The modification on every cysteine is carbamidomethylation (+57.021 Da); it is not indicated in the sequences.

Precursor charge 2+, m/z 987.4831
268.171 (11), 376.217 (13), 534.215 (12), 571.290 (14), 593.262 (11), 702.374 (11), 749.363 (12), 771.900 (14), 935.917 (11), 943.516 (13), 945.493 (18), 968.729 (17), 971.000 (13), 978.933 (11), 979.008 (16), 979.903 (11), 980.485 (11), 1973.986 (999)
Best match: YSDVQRPVSGSGVASSYSK (0.60); another sequence or form (0.40)
Observed mass: 1972.952 Da
Peak labels: 593.262 [b5] | 749.363 [b6] | 945.493 [b8]

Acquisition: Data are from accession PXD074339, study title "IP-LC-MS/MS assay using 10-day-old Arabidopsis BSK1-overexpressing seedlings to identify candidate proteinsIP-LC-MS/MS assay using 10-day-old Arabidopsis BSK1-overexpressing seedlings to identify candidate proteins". The sample comes from Arabidopsis thaliana. Conditions of this sample: material: seedlings; time: 10 days; extract: anti-GFP immunoprecipitation. Enzymatic digestion was performed using trypsin. The fragmentation method was CID, and the measurements were made on timsTOF Pro.